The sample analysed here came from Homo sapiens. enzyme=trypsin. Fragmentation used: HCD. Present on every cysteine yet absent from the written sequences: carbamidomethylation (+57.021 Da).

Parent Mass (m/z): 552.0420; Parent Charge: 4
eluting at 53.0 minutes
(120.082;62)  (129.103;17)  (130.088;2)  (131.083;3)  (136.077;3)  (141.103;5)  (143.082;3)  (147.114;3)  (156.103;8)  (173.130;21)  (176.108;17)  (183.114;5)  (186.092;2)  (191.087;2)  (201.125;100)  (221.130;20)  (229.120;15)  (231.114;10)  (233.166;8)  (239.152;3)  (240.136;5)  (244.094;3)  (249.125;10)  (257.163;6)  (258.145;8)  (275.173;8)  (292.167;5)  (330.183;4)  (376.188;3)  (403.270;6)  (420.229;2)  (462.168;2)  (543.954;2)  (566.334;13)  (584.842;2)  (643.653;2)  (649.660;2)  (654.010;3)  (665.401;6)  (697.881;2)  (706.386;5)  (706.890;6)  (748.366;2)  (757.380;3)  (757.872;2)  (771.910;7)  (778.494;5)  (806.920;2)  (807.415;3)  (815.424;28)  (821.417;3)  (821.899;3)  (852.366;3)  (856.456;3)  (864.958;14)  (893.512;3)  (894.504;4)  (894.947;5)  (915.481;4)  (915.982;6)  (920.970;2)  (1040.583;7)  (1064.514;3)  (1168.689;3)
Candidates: {"DIFTVSMNEKFDLVYKQK": "99%"}
Mods: none
Intensity explained: 77%
Neutral mass: 2204.139 Da
Annotation: 120.082: imm F; 129.103: y_1-H2O+; 130.088: y_1-NH3+; 136.077: imm Y; 147.114: y_1+; 201.125: a_2+; 221.130: internal FT-CO; 229.120: b_2+; 231.114: internal FT-H2O; 244.094: internal NE; 249.125: internal FT; 257.163: y_2-H2O+; 258.145: y_2-NH3+; 275.173: y_2+; 292.167: internal YK; 376.188: b_3+; 403.270: y_3+; 420.229: internal YKQ; 462.168: internal SMNE; 543.954: y_13+++; 566.334: y_4+; 584.842: y_9++; 665.401: y_5+; 697.881: y_11-NH3++; 706.386: y_11++; 706.890: y_11++ isotope; 771.910: y_12++; 778.494: y_6+; 806.920: y_13-NH3++; 807.415: y_13-NH3++ isotope; 815.424: y_13++; 856.456: y_14-NH3++; 864.958: y_14++; 893.512: y_7+; 915.481: y_15++; 915.982: y_15++ isotope; 1040.583: y_8+; 1168.689: y_9+